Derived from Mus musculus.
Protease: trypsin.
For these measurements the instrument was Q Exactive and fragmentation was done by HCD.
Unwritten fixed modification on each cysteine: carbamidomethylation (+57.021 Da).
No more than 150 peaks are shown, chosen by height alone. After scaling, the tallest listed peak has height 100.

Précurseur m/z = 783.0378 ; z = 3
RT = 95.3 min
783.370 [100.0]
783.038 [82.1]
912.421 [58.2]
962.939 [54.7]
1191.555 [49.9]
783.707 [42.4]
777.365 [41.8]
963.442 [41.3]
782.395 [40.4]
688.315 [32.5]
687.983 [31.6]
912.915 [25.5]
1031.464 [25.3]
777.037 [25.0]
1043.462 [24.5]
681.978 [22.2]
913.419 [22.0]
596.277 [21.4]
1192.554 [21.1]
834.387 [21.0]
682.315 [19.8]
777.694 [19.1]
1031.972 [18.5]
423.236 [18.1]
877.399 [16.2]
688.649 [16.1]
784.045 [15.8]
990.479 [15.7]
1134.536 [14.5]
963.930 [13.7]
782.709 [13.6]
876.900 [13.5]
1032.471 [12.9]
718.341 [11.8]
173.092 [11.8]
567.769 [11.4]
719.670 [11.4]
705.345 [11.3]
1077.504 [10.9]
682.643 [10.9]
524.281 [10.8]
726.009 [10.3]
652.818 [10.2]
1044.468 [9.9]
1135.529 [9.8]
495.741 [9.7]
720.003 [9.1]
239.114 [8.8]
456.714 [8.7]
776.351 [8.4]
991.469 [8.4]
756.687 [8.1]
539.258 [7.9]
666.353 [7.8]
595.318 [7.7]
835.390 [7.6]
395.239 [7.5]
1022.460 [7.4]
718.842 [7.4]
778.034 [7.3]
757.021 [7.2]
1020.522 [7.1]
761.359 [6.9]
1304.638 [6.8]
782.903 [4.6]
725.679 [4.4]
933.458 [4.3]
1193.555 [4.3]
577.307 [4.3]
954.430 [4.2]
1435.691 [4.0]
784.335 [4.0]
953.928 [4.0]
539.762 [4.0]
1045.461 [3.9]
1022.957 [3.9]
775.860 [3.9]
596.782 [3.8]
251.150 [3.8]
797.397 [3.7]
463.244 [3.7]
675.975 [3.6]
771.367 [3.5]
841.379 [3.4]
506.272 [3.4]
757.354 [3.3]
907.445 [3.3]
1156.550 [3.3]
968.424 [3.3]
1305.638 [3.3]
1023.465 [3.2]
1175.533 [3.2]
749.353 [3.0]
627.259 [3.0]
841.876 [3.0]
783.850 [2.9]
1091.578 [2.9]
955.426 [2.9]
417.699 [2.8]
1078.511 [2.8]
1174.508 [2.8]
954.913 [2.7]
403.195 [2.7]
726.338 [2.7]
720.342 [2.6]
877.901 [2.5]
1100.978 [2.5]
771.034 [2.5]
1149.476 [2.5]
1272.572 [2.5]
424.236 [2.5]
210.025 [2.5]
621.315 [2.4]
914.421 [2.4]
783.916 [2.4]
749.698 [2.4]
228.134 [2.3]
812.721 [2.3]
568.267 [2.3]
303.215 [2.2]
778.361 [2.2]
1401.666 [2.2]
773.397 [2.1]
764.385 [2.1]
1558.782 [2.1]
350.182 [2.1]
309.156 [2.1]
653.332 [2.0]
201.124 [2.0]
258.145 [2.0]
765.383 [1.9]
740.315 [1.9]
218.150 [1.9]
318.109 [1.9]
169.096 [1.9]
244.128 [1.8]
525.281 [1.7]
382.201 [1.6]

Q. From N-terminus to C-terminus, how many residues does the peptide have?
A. It contains 22 residues.

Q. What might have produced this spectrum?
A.
1) TAIHTAAMDMLGGSGVENQCRK	0.99

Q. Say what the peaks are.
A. 173.092 -> b2, 228.134 -> int. LGG, 239.114 -> int. HT, 244.128 -> int. TAA, 251.150 -> int. IH, 303.215 -> y2, 318.109 -> int. AMD, 395.239 -> a4, 417.699 -> y6++, 423.236 -> b4, 424.236 -> b4 M+1, 456.714 -> b9++, 463.244 -> y3, 495.741 -> y8++, 506.272 -> b5-H2O, 524.281 -> b5, 525.281 -> b5 M+1, 539.258 -> y9++, 539.762 -> y9++ M+1, 567.769 -> y10++, 568.267 -> y10++ M+1, 577.307 -> b6-H2O, 595.318 -> b6, 596.277 -> y11++, 596.782 -> y11++ M+1, 652.818 -> y12++, 666.353 -> b7, 687.983 -> y19+++, 688.315 -> y19+++ M+1, 688.649 -> y19+++ M+2, 705.345 -> y5, 718.341 -> y13++, 718.842 -> y13++ M+1, 725.679 -> y20+++, 726.009 -> y20+++ M+1, 726.338 -> y20+++ M+2, 749.353 -> y21+++, 775.860 -> y14++, 777.037 -> parent-H2O+++, 777.365 -> parent-NH3+++, 777.694 -> parent-NH3+++ M+1, 778.034 -> parent-NH3+++ M+2, 783.038 -> parent+++, 783.370 -> parent+++ M+1, 783.707 -> parent+++ M+2, 784.045 -> parent+++ M+3, 797.397 -> b8, 834.387 -> y6, 835.390 -> y6 M+1, 841.379 -> y15++, 841.876 -> y15++ M+1, 876.900 -> y16++, 877.399 -> y16++ M+1, 877.901 -> y16++ M+2, 912.421 -> b9, 913.419 -> b9 M+1, 914.421 -> b9 M+2, 933.458 -> y7, 953.928 -> y18-H2O++, 954.430 -> y18-H2O++ M+1, 962.939 -> y18++, 963.442 -> y18++ M+1, 990.479 -> y8, 1022.460 -> y19-H2O++, 1022.957 -> y19-H2O++ M+1, 1023.465 -> y19-H2O++ M+2, 1031.464 -> y19++, 1031.972 -> y19++ M+1, 1032.471 -> y19++ M+2, 1043.462 -> b10, 1044.468 -> b10 M+1, 1077.504 -> y9, 1078.511 -> y9 M+1, 1134.536 -> y10, 1156.550 -> b11, 1174.508 -> y11-NH3, 1191.555 -> y11, 1192.554 -> y11 M+1, 1193.555 -> y11 M+2, 1304.638 -> y12, 1305.638 -> y12 M+1, 1435.691 -> y13